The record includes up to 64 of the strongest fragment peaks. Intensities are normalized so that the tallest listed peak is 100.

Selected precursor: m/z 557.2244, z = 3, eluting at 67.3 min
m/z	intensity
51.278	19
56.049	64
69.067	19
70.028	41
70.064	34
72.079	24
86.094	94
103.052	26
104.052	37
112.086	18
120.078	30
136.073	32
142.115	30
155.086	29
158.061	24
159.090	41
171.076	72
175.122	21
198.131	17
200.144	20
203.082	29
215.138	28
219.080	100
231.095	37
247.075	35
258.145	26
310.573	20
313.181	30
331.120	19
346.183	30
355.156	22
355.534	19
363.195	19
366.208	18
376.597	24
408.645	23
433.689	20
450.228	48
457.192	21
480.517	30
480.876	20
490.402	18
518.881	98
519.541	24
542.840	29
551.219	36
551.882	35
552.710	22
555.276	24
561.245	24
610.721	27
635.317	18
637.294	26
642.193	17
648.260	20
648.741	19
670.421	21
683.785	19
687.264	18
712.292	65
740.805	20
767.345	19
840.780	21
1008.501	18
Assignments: y(1) +R = 175.122 | y(3) +TS = 363.195 | y(4) +S = 450.228 | y(7) +MAD = 767.345 | y(12)^2+ = 683.785 | y(13)^2+ +G = 712.292 | y(14)^3+ +M = 518.881 | b(2) +DM = 247.075 | a(2) = 219.080 | prec-18^3+ = 551.219 | V immonium = 72.079 | L/I immonium = 86.094 | M immonium = 104.052 | R-17 immonium = 112.086 | Y immonium = 136.073
Match: DMGYDVALMADSTSR, carrying a calcium ion in place of two protons (+37.947 Da) at an undetermined site
Confidence: 25%
Competing matches: anything else 75%

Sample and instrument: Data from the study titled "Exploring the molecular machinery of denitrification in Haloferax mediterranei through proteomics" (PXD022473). This sample is of Haloferax mediterranei ATCC 33500 origin. Experimental condition: strain: R-4 (ATCC 33500); material: membrane fraction (detergent micelles); genotype: wild type; treatment: anaerobic with 50 mM nitrate (denitrifying); time: 6 days anaerobic incubation; medium: 20% salt water with 0.5% yeast extract; extract: Triton X-100 solubilised membrane proteins; method: reversed-phase peptide LC, positive ESI QTOF, Auto MS/MS. Enzyme: trypsin. Tandem mass spectra were obtained by CID.